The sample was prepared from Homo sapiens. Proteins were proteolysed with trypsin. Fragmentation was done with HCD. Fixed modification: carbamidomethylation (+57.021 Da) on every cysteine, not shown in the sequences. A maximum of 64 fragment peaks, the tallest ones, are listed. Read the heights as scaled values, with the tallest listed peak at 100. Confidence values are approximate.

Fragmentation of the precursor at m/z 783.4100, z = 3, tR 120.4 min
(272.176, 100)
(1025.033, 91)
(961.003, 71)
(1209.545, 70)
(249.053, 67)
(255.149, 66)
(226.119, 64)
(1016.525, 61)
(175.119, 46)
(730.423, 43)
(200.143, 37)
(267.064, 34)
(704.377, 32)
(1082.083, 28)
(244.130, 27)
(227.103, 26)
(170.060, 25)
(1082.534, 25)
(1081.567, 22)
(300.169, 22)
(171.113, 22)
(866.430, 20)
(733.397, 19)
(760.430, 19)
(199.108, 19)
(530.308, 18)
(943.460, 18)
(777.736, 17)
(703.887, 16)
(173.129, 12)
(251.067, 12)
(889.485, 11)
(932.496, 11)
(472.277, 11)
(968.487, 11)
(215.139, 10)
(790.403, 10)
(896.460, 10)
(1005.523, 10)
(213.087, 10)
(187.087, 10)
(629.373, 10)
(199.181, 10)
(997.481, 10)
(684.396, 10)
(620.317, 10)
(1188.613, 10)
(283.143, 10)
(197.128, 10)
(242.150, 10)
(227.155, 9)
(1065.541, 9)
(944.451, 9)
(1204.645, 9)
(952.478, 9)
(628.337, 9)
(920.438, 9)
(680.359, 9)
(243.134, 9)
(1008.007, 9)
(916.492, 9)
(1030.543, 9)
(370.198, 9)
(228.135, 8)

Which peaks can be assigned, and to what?
175.119 (y1), 272.176 (a2), 300.169 (b2), 620.317 (y5), 703.887 (y11(2+)), 733.397 (y6), 760.430 (y12(2+)), 777.736 (parent-NH3(3+)), 896.460 (y7), 932.496 (y15(2+)), 952.478 (y16-NH3(2+)), 961.003 (y16(2+)), 1016.525 (y17-NH3(2+)), 1025.033 (y17(2+)), 1081.567 (y18(2+))

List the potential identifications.
WLQGSQELPREKYLTWASR, near certain, 99%

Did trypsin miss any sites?
2: after R10 and K12.

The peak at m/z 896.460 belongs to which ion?
The peak at m/z 896.460 is the ion y7, which here means the last 7 residues (YLTWASR), charge 1+.

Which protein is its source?
Immunoglobulin alpha-2 heavy chain (P0DOX2), residues 366 to 384 (other genes whose proteins hold it: 2).

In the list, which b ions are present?
b2.